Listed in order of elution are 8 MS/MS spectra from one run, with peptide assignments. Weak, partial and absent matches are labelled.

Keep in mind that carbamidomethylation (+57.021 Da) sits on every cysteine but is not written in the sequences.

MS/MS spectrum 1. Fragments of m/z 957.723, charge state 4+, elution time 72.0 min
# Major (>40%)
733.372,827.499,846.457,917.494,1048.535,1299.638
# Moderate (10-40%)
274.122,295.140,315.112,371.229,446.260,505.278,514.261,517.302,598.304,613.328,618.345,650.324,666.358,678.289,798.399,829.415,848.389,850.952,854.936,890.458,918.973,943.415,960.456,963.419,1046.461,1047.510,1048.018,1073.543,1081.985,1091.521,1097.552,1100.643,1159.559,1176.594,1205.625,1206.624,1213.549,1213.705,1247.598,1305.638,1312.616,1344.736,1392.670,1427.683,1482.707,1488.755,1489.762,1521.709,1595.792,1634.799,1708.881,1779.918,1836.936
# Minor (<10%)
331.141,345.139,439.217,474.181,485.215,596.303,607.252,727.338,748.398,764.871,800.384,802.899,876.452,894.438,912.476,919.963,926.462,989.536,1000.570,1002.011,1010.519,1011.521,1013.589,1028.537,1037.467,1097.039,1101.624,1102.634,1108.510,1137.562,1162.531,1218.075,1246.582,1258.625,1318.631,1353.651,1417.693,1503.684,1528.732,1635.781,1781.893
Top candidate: LCGFEAGLDKPFFLIAGPCVIESEQMALDTAGELK as its M+1 isotope
Posterior probability: 0.99
Modifications: only the fixed ones; Taxon: Cupriavidus necator
Fragment matches: 446.260 y4, 517.302 y5, 618.345 y6, 733.372 y7, 846.457 y8, 917.494 y9, 1048.535 y10, 1176.594 y11, 1305.638 y12, 1392.670 y13, 1521.709 y14, 1634.799 y15, 274.122 b2, 331.141 b3, 607.252 b5, 678.289 b6, 848.389 b8, 963.419 b9, 1091.521 b10, 1482.707 b13, 1595.792 b14, 798.399 b14 2+, 1708.881 b15, 854.936 b15 2+, 1779.918 b16, 890.458 b16 2+, 1836.936 b17, 918.973 b17 2+, 1047.510 b19 2+, 1097.039 b20 2+, 371.229 y3-H2O, 1159.559 y11-NH3, 1503.684 y14-H2O, 1318.631 b12-NH3, 315.112 int(GPC), 345.139 int(SEQ), 474.181 int(ESEQ), 505.278 int(PFFL), 1048.018 b19 2+ isotope

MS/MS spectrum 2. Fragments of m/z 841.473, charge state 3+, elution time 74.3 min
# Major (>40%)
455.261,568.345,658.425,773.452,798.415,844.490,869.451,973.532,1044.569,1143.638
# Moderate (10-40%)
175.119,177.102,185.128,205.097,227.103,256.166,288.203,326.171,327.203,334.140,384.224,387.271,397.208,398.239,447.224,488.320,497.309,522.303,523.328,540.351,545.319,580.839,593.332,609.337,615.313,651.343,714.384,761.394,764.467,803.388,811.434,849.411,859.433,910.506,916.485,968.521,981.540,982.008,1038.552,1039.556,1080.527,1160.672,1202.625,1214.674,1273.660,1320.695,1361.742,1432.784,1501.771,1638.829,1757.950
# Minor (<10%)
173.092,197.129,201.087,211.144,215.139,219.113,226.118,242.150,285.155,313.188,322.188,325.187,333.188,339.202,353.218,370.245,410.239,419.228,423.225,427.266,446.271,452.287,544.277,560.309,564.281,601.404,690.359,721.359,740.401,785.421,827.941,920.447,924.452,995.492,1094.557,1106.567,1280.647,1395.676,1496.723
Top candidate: ALAAAGLPVPEVAFAVAEADGITVIR as its M+1 isotope
Posterior probability: 0.99
Modifications: none
Fragment matches: 175.119 y1, 288.203 y2, 387.271 y3, 488.320 y4, 601.404 y5, 658.425 y6, 773.452 y7, 844.490 y8, 973.532 y9, 1044.569 y10, 1143.638 y11, 1214.674 y12, 1361.742 y13, 1432.784 y14, 1757.950 y17, 185.128 b2, 256.166 b3, 327.203 b4, 398.239 b5, 455.261 b6, 568.345 b7, 764.467 b9, 1160.672 b13, 370.245 y3-NH3, 427.266 a6, 540.351 a7, 173.092 int(AE-CO), 197.129 int(PV), 201.087 int(AE), 211.144 int(LP), 215.139 int(IT), 219.113 int(AF), 227.103 int(PE), 242.150 int(AGL), 313.188 int(AAGL), 326.171 int(VPE), 339.202 int(AGLP), 397.208 int(PEVA), 423.225 int(PVPE), 447.224 int(EVAF), 544.277 int(PEVAF), 593.332 int(PVPEVA), 615.313 int(PEVAFA)

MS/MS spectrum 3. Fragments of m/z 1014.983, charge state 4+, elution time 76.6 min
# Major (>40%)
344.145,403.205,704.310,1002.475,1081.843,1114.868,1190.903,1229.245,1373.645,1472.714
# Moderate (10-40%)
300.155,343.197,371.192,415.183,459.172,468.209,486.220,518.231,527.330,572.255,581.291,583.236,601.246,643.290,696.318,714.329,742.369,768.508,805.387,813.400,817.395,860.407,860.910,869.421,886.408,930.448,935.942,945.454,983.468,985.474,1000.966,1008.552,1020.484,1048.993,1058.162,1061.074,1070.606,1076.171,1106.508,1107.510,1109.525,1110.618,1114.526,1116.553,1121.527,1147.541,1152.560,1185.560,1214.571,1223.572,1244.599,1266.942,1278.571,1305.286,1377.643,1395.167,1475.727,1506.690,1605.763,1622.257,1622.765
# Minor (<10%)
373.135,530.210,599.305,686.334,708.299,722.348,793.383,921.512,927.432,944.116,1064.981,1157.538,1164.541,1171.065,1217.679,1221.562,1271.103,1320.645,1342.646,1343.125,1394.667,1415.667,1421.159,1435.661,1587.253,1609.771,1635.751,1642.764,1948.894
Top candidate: AADLDDLVANLDTVFRDDMLDQHVEELGQLWDGGNR as its M+1 isotope
Posterior probability: 0.98
Modifications: none; Taxon: Cupriavidus necator
Fragment matches: 403.205 y4, 518.231 y5, 704.310 y6, 817.395 y7, 945.454 y8, 1002.475 y9, 1244.599 y11, 1373.645 y12, 1472.714 y13, 1609.771 y14, 805.387 y14 2+, 869.421 y15 2+, 983.468 y17 2+, 1048.993 y18 2+, 1106.508 y19 2+, 1415.667 y24 2+, 944.116 y24 3+, 1058.162 y27 3+, 1622.257 y28 2+, 1081.843 y28 3+, 1114.868 y29 3+, 1152.560 y30 3+, 1190.903 y31 3+, 1229.245 y32 3+, 1266.942 y33 3+, 1305.286 y34 3+, 371.192 b4, 486.220 b5, 601.246 b6, 714.329 b7, 813.400 b8, 344.145 y6-NH3 2+, 860.407 y15-H2O 2+, 860.910 y15-NH3 2+, 468.209 b5-H2O, 583.236 b6-H2O, 696.318 b7-H2O, 343.197 a4, 686.334 a7, 300.155 int(ADL), 415.183 int(ADLD), 459.172 int(DLDD), 1622.765 y28 2+ isotope

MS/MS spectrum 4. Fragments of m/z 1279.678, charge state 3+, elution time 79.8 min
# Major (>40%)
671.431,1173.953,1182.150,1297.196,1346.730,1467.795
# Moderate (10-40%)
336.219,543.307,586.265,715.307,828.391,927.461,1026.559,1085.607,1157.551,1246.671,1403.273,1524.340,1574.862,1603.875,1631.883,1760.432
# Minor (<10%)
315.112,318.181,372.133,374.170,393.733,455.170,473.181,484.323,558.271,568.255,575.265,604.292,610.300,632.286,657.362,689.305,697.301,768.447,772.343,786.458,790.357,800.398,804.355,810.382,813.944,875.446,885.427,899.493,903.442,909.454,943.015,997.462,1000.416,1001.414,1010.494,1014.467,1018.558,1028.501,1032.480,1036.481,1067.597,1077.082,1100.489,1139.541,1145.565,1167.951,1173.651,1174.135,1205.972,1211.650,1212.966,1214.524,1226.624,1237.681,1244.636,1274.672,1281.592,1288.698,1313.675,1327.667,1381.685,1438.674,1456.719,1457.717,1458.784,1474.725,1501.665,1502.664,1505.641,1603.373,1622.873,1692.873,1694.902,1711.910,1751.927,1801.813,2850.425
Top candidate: FGLPCGGTIELVTEPLTPASGIAELLDAVEN[Deamidated]GRLVAR
Posterior probability: 0.99
Modifications: deamidation on N31; Taxon: Cupriavidus necator
Fragment matches: 671.431 y6, 336.219 y6 2+, 786.458 y7, 393.733 y7 2+, 1085.607 y10, 543.307 y10 2+, 657.362 y12 2+, 813.944 y15 2+, 1026.559 y20 2+, 1077.082 y21 2+, 1182.150 y23 2+, 1246.671 y24 2+, 1297.196 y25 2+, 1346.730 y26 2+, 1403.273 y27 2+, 1467.795 y28 2+, 1524.340 y29 2+, 1574.862 y30 2+, 1603.373 y31 2+, 1631.883 y32 2+, 1711.910 y33 2+, 1760.432 y34 2+, 1173.953 y34 3+, 1211.650 y35 3+, 318.181 b3, 575.265 b5, 632.286 b6, 689.305 b7, 790.357 b8, 903.442 b9, 1032.480 b10, 1145.565 b11, 1244.636 b12, 1474.725 b14, 1067.597 y10-H2O, 1458.784 y28-H2O 2+, 1622.873 y32-H2O 2+, 772.343 b8-H2O, 885.427 b9-H2O, 1014.467 b10-H2O, 1226.624 b12-H2O, 1327.667 b13-H2O, 1456.719 b14-H2O, 604.292 a6, 875.446 a9, 315.112 int(PCG), 372.133 int(PCGG), 473.181 int(PCGGT), 586.265 int(PCGGTI), 1457.717 b14-H2O isotope, 1603.875 y31 2+ isotope

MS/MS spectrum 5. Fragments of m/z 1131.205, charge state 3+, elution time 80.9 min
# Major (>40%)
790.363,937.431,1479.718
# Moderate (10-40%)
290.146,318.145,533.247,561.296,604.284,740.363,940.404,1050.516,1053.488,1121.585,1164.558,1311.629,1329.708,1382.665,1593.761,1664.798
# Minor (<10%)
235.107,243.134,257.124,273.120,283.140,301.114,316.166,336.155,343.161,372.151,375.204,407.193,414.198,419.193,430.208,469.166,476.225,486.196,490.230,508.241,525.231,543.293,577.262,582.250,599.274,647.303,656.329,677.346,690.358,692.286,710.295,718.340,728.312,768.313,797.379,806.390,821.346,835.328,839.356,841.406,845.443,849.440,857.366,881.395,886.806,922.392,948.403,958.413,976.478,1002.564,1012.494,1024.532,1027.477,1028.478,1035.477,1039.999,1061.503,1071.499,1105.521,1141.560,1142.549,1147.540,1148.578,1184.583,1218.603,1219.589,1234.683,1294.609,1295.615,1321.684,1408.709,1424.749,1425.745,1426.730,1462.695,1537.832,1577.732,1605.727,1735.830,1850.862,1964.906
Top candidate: ATYATSDFTLLELNN[Deamidated]AANPAFNLFWAGWDR as its M+1 isotope
Posterior probability: 0.75
Competing matches: ATYATSDFTLLELN[Deamidated]NAANPAFNLFWAGWDR as its M+1 isotope, 0.15
Taxon: Achromobacter lyticus
Fragment matches, assuming the first: 290.146 y2, 476.225 y3, 533.247 y4, 604.284 y5, 790.363 y6, 937.431 y7, 1050.516 y8, 1164.558 y9, 1311.629 y10, 1382.665 y11, 1479.718 y12, 740.363 y12 2+, 1593.761 y13, 797.379 y13 2+, 1664.798 y14, 1735.830 y15, 1850.862 y16, 1964.906 y17, 336.155 b3, 407.193 b4, 508.241 b5, 710.295 b7, 857.366 b8, 958.413 b9, 1071.499 b10, 1184.583 b11, 273.120 y2-NH3, 1147.540 y9-NH3, 1294.609 y10-NH3, 1462.695 y12-NH3, 318.145 b3-H2O, 490.230 b5-H2O, 577.262 b6-H2O, 692.286 b7-H2O, 839.356 b8-H2O, 940.404 b9-H2O, 1053.488 b10-H2O, 1295.615 b12-H2O, 1408.709 b13-H2O, 235.107 int(YA), 243.134 int(LE), 257.124 int(AAN), 283.140 int(ANP), 301.114 int(NN[Deamidated]A), 316.166 int(PAF), 343.161 int(LNN[Deamidated]), 372.151 int(NN[Deamidated]AA), 375.204 int(FNL), 414.198 int(LNN[Deamidated]A), 430.208 int(NPAF), 543.293 int(PAFNL), 690.358 int(PAFNLF)

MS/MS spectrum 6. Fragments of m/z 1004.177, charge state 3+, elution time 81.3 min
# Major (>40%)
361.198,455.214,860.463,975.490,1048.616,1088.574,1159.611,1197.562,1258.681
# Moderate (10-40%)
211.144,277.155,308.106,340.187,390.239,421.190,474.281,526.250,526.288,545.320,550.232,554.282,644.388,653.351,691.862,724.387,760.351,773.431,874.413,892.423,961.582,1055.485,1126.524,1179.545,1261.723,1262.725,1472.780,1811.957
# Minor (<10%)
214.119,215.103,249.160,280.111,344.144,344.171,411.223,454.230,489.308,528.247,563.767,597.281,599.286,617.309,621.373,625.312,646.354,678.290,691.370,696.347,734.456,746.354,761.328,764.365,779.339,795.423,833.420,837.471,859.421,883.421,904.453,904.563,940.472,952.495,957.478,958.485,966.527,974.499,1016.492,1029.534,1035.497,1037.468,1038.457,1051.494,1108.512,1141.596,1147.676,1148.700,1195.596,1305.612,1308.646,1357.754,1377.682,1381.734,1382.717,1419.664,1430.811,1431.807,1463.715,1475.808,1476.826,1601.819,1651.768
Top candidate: CFLEQTLYAAPLEDVVALDSEVALWR as its M+2 isotope
Posterior probability: 0.99
Modifications: only the fixed ones; Taxon: Cupriavidus necator
Fragment matches: 361.198 y2, 474.281 y3, 545.320 y4, 644.388 y5, 773.431 y6, 860.463 y7, 975.490 y8, 1088.574 y9, 1159.611 y10, 1258.681 y11, 1357.754 y12, 1472.780 y13, 1601.819 y14, 1811.957 y16, 308.106 b2, 421.190 b3, 550.232 b4, 678.290 b5, 779.339 b6, 892.423 b7, 1055.485 b8, 1126.524 b9, 1197.562 b10, 1651.768 b14, 344.171 y2-NH3, 957.478 y8-H2O, 1141.596 y10-H2O, 761.328 b6-H2O, 874.413 b7-H2O, 1037.468 b8-H2O, 1038.457 b8-NH3, 1108.512 b9-H2O, 1179.545 b10-H2O, 280.111 a2, 211.144 int(PL), 215.103 int(DV), 249.160 int(LY-CO), 277.155 int(LY), 340.187 int(PLE), 344.144 int(EDV), 411.223 int(APLE), 455.214 int(PLED), 554.282 int(PLEDV), 653.351 int(PLEDVV), 958.485 y8-H2O isotope

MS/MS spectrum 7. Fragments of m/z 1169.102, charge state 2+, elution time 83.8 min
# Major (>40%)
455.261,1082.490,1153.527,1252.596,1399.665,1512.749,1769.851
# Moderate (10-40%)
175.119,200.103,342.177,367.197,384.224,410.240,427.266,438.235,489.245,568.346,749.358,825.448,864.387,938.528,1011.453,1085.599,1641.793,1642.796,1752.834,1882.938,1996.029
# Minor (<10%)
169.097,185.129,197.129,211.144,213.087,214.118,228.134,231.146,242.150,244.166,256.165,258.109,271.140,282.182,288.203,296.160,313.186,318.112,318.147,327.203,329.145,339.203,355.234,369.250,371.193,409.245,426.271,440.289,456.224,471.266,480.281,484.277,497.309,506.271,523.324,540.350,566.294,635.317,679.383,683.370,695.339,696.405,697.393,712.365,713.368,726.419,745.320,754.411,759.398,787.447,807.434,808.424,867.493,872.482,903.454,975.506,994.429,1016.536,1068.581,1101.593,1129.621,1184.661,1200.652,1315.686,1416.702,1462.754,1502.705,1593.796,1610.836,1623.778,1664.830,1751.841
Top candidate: AAAQLIQELFVAAFDNEW[Dioxidation]LR
Posterior probability: 0.90
Modifications: dioxidation on W18; Taxon: Cupriavidus necator
Fragment matches: 175.119 y1, 288.203 y2, 506.271 y3, 635.317 y4, 749.358 y5, 864.387 y6, 1011.453 y7, 1082.490 y8, 1153.527 y9, 1252.596 y10, 1399.665 y11, 1512.749 y12, 1641.793 y13, 1769.851 y14, 1882.938 y15, 1996.029 y16, 214.118 b3, 342.177 b4, 455.261 b5, 568.346 b6, 696.405 b7, 825.448 b8, 938.528 b9, 1085.599 b10, 1184.661 b11, 489.245 y3-NH3, 994.429 y7-NH3, 1623.778 y13-H2O, 1751.841 y14-H2O, 1752.834 y14-NH3, 438.235 b5-NH3, 679.383 b7-NH3, 807.434 b8-H2O, 808.424 b8-NH3, 1068.581 b10-NH3, 427.266 a5, 540.350 a6, 200.103 int(AQ), 242.150 int(QL), 258.109 int(QE), 271.140 int(AAQ), 313.186 int(AQL), 355.234 int(QLI), 371.193 int(IQE), 384.224 int(AAQL), 426.271 int(AQLI), 484.277 int(LIQE), 1642.796 y13 isotope

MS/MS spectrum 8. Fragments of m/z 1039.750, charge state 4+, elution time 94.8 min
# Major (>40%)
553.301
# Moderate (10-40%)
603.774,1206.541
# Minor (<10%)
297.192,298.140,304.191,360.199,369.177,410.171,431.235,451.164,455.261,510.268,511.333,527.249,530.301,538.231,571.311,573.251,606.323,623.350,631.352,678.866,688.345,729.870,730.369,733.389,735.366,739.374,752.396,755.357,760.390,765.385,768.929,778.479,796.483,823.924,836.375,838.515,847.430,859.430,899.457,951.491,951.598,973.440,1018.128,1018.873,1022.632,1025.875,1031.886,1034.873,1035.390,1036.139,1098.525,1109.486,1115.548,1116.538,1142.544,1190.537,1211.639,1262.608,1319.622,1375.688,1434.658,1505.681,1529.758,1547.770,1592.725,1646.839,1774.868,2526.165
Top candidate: GGPLNALEFSEFITAVESLAESLDASADLPDM[Oxidation]SETVANAR as its M+2 isotope
Posterior probability: 0.99
Modifications: oxidation on M32; Taxon: Cupriavidus necator
Fragment matches: 360.199 y3, 431.235 y4, 530.301 y5, 631.352 y6, 760.390 y7, 847.430 y8, 1109.486 y10, 1206.541 y11, 603.774 y11 2+, 1319.622 y12, 1434.658 y13, 1505.681 y14, 1592.725 y15, 510.268 b6, 623.350 b7, 752.396 b8, 899.457 b9, 1115.548 b11, 1262.608 b12, 1375.688 b13, 1547.770 b15, 1646.839 b16, 1142.544 y11-CH4SO, 606.323 b7-NH3, 735.366 b8-NH3, 1098.525 b11-NH3, 1529.758 b15-H2O

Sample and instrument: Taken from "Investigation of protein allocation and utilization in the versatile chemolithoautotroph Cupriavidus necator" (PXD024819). Derived from Cupriavidus necator H16. The study asks how the chemolithoautotroph Cupriavidus necator H16 allocates its proteome across growth conditions. Cells were grown in chemostats limited by fructose, formate, succinate or ammonium, with the dilution (growth) rate raised stepwise from 0.05 to 0.25 per hour. Steady-state proteomes were quantified label-free and used to constrain a resource balance analysis model. Conditions of this sample: strain: H16 (DSM 428); genome: GCA_000009285.2; material: whole cells; setting: chemostat steady state; medium: minimal medium, ammonium limitation (fructose carbon source); dilution rate: 0.25 per hour. Digest: trypsin. Peptides were fragmented with HCD and the spectra were recorded on Q Exactive HF.